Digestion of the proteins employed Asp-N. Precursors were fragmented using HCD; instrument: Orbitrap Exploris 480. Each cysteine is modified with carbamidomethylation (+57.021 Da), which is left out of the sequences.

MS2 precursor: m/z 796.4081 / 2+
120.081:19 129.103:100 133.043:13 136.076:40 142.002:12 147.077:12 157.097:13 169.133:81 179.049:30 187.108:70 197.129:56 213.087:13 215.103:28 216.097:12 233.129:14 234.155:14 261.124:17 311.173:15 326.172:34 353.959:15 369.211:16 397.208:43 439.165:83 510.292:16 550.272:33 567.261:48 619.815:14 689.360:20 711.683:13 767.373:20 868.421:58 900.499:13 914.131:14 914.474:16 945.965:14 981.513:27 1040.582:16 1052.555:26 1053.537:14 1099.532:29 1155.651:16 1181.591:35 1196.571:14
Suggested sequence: DVPVEALTTVKPYC 99%
Modifications: only the fixed ones
Formula: C71H114N16O23S
Monoisotopic mass: 1590.7963 Da
Precursor mass error: +3.3 ppm
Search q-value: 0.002
Peak labels:
  133.043 immonium C(cam)
  136.076 immonium Y
  169.133 internal VP-CO
  179.049 y_1
  187.108 a_2
  197.129 internal VP
  215.103 b_2
  233.129 internal PY-CO
  261.124 internal PY
  326.172 internal PVE
  397.208 internal PVEA
  439.165 y_3
  510.292 internal PVEAL
  567.261 y_4
  689.360 y_12++
  767.373 y_6
  868.421 y_7
  981.513 y_8
  1052.555 y_9
  1181.591 y_10